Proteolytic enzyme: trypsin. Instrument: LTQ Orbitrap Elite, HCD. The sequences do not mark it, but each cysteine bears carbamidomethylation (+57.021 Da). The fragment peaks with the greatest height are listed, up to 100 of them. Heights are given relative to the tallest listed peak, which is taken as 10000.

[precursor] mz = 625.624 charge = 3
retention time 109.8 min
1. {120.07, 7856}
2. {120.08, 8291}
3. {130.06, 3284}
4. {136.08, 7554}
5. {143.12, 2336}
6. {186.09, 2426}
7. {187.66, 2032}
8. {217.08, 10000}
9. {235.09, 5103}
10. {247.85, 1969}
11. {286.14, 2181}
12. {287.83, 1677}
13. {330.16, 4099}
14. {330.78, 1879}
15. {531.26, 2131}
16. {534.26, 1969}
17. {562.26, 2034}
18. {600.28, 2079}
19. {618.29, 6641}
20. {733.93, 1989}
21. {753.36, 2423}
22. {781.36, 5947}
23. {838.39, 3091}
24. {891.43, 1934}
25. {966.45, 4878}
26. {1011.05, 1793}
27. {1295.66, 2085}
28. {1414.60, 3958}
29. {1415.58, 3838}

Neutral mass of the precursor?
A neutral mass of 1873.850 Da follows from (m/z − 1.00728) × 3.

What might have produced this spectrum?
TRSWSYGQFEDGILDT
Probability correct: 0.99

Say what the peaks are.
217.08 y2-H2O | 120.08 immonium F | 120.07 y1 | 136.08 immonium Y | 618.29 b5 | 781.36 b6 | 235.09 y2 | 966.45 b8 | 330.16 y3-H2O | 1414.60 b12 | 838.39 b7 | 186.09 GQ internal | 286.14 DGI internal | 531.26 b4 | 600.28 b5-H2O

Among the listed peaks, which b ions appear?
b4, b5, b6, b7, b8 and b12.

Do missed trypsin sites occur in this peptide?
The peptide has 1, after R2.